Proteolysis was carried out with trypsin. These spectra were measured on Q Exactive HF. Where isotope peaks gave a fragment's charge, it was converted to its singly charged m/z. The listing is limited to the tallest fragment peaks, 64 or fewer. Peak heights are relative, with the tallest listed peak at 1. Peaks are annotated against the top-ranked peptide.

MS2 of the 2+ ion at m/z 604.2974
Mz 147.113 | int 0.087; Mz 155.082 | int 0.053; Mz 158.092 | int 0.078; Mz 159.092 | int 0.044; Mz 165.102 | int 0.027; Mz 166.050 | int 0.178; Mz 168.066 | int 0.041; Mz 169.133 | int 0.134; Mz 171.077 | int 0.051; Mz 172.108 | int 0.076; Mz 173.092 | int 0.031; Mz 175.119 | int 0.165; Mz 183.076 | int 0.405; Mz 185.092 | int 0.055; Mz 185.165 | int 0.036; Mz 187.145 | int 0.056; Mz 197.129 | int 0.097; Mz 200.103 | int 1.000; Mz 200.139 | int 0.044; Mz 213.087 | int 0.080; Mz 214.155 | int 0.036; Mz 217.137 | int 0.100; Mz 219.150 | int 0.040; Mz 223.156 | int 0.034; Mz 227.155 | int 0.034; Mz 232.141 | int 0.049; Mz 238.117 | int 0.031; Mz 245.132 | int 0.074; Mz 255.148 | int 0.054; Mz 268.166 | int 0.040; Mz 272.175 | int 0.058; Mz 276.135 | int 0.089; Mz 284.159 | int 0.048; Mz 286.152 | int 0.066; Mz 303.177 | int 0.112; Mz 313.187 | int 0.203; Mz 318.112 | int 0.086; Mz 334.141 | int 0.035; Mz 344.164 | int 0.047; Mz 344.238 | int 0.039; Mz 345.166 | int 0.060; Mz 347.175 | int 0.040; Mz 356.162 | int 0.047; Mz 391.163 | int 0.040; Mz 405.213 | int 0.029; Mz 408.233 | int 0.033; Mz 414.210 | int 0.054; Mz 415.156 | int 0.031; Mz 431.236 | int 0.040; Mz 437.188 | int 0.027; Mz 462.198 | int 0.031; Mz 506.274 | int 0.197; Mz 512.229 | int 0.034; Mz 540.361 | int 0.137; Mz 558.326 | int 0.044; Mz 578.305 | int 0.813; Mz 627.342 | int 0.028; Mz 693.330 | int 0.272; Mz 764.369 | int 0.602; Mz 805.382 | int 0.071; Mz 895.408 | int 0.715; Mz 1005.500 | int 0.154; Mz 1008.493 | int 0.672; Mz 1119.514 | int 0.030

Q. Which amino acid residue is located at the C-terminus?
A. Arginine, i.e. R.

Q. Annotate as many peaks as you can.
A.
y1-NH3: 158.092
a2: 172.108
y1: 175.119
b2-NH3: 183.076
b2: 200.103
internal-LM-CO: 217.137
y2: 232.141
internal-LM: 245.132
internal-FQ: 276.135
y3-NH3: 286.152
y3: 303.177
b3: 313.187
internal-MAD: 318.112
internal-ADF: 334.141
internal-DFQ: 391.163
y4-NH3: 414.210
y4: 431.236
internal-ADFQ: 462.198
y5: 578.305
y6: 693.330
y7: 764.369
y8: 895.408
y9: 1008.493
y10-NH3: 1119.514

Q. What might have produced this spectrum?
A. AQLMADFQAGR - almost certain, 99%

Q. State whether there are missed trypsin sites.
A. No.

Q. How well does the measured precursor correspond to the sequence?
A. Referenced to the computed m/z of 604.2980, the error is -1.1 ppm.